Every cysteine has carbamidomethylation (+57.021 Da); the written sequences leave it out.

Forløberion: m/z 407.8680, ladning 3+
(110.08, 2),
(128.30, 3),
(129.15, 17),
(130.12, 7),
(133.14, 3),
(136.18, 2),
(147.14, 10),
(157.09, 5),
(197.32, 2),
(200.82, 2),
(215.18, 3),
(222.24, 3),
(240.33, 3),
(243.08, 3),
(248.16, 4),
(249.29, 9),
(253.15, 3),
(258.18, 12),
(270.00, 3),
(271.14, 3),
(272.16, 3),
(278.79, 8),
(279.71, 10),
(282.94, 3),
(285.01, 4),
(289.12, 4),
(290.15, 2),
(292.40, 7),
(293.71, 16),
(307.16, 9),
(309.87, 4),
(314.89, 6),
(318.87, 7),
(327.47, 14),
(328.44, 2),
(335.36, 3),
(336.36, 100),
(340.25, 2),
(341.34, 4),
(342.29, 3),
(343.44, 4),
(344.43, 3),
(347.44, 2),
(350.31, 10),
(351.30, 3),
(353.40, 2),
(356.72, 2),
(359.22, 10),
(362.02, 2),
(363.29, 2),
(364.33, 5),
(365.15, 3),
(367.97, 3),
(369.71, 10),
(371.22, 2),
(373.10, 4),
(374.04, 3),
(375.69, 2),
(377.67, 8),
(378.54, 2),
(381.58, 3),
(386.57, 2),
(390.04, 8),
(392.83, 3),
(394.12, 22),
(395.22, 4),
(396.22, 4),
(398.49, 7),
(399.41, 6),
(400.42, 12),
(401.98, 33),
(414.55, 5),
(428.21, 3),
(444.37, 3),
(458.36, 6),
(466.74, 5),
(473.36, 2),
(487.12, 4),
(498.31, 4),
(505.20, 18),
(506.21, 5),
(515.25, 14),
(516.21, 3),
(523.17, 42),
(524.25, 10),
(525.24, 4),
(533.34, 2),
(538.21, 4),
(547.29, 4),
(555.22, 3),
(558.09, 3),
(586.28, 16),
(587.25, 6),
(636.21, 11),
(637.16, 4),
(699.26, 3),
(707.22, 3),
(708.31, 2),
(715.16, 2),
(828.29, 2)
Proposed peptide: DRKDALESCK
Posterior probability: 0.99
Modified residues: only the fixed ones
Molecular formula: C48H84N16O19S
Explained intensity: 40%
Cleavages seen: 8 of 9
Observed mass: 1220.582 Da
Fragment ions: 147.14 y1 | 307.16 y2 | 394.12 y3 | 523.17 y4 | 636.21 y5 | 369.71 y9+++ | 272.16 b2 | 515.25 b4 | 258.18 b4++ | 586.28 b5 | 293.71 b5++ | 350.31 b6++ | 359.22 b9+++ | 129.15 y1-H2O | 505.20 y4-H2O | 401.98 p-H2O+++ | 395.22 y3 M+1 | 516.21 b4 M+1 | 524.25 y4 M+1 | 587.25 b5 M+1 | 637.16 y5 M+1

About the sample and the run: Cleaved with trypsin. The fragments were produced by HCD. Fragment m/z values are accurate only to about 0.5.